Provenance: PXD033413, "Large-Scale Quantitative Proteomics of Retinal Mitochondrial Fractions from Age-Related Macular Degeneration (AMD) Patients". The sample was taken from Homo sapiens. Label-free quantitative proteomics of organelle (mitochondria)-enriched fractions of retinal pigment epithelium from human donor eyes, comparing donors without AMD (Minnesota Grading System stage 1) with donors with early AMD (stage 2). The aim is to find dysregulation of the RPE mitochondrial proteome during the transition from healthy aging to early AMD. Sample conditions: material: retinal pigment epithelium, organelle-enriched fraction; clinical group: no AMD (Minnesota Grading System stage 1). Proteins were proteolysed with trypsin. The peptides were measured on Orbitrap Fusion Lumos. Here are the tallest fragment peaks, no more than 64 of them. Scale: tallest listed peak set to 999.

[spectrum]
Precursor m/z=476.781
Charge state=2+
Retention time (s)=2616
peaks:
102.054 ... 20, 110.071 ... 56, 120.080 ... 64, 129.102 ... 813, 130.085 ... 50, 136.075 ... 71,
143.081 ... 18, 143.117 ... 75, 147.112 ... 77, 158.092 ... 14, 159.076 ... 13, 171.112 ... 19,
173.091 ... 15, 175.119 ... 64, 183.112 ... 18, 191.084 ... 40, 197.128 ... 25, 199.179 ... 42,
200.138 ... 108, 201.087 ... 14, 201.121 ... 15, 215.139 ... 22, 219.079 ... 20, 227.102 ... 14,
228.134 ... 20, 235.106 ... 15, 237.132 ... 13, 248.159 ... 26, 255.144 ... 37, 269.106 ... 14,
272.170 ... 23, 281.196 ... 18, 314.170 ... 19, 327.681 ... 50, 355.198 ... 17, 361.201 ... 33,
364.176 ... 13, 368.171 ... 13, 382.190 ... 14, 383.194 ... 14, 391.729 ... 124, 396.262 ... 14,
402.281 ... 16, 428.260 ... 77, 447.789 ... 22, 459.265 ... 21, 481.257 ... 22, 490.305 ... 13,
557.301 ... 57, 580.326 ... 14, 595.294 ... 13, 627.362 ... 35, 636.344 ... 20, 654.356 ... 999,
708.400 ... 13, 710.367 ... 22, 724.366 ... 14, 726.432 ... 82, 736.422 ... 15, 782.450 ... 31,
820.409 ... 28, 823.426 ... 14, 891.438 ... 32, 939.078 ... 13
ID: GLKPEGVPR (near certain)
Mods: none
Calculated monoisotopic mass: 951.5502 Da
Share of listed intensity explained: 46%
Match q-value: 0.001
Protein: Sodium/potassium-transporting ATPase subunit beta-3 (ATP1B3, P54709)
Position in protein: 180-188
Protein's organism: Homo sapiens
Neutral mass: 951.547 Da
Cleavage: one end was not made by the enzyme
Labelled peaks:
| m/z | ion |
|---|---|
| 102.05 | Imm-E |
| 143.12 | a_2 |
| 158.09 | y_1-NH3 |
| 171.11 | b_2 |
| 175.12 | y_1 |
| 197.13 | internal VP |
| 227.10 | internal PE |
| 255.14 | y_2-NH3 |
| 272.17 | y_2 |
| 281.20 | b_3-H2O |
| 327.68 | y_6^2+ |
| 355.20 | internal KPE |
| 383.19 | internal PEGV |
| 391.73 | y_7^2+ |
| 396.26 | b_4 |
| 428.26 | y_4 |
| 557.30 | y_5 |
| 636.34 | y_6-H2O |
| 654.36 | y_6 |
| 782.45 | y_7 |